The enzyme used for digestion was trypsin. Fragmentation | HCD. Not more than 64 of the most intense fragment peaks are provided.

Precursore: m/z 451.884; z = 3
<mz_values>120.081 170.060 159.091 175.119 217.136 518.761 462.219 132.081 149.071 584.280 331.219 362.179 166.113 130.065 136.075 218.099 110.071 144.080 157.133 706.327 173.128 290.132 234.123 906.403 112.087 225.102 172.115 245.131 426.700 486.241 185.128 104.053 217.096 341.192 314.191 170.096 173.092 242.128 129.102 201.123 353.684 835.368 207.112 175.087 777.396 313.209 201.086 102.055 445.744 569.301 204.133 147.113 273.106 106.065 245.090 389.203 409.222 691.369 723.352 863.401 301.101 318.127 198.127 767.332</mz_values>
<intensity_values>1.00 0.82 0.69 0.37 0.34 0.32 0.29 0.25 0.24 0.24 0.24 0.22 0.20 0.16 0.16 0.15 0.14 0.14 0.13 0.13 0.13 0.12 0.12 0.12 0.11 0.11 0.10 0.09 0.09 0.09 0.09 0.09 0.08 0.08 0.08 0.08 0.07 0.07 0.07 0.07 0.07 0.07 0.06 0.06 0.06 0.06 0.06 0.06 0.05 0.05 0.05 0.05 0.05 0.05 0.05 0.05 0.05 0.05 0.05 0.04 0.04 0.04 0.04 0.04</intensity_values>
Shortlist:
1) WMIAEGYGDRR - 99%
PTMs: none; Elemental formula: C59H88N18O17S; Calculated monoisotopic mass: 1352.6296 Da; Bonds covered: 7 of 10; Order not shown by the fragments: G6-D9
Marked peaks: 102.055 = imm E | 104.053 = imm M | 112.087 = imm R-NH3 | 136.075 = imm Y | 159.091 = imm W | 166.113 = y2^2+ | 175.119 = y1 | 290.132 = a2 | 313.209 = y2-H2O | 314.191 = y2-NH3 | 318.127 = b2 | 331.219 = y2 | 362.179 = y6^2+ | 426.700 = y7^2+ | 462.219 = y8^2+ | 486.241 = y4-NH3 | 518.761 = y9^2+ | 584.280 = y10^2+ | 706.327 = y6-NH3 | 723.352 = y6 | 835.368 = y7-NH3 | 906.403 = y8-NH3